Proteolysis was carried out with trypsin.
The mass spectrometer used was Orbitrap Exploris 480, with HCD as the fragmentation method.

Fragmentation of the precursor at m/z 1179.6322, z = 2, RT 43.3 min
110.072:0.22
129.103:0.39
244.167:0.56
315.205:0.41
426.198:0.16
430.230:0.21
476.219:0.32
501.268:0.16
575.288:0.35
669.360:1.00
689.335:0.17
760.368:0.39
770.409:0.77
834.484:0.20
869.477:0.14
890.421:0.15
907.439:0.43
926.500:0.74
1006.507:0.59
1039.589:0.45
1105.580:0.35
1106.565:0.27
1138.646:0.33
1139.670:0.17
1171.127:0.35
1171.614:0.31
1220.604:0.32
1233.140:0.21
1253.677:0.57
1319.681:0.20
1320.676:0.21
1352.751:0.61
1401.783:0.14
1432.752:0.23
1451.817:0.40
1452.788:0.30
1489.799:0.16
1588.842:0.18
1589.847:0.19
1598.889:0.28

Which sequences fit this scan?
KTMDVNAFVVDVLGVTPAADAPK, 99%

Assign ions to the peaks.
129.103: y1-H2O
244.167: y2
315.205: y3
426.198: int(PAADA)
430.230: y4
476.219: b4
501.268: y5
575.288: b5
669.360: y7
689.335: b6
760.368: b7
770.409: y8
869.477: y9
890.421: b8-NH3
907.439: b8
926.500: y10
1006.507: b9
1039.589: y11
1105.580: b10
1106.565: b22++
1138.646: y12
1171.127: precursor-NH3++
1220.604: b11
1253.677: y13
1319.681: b12
1320.676: b12 iso1
1352.751: y14
1432.752: b13
1451.817: y15
1588.842: b15
1589.847: b15 iso1
1598.889: y16

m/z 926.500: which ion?
For m/z 926.500, the assignment is y10: the last 10 residues (GVTPAADAPK), charge 1+.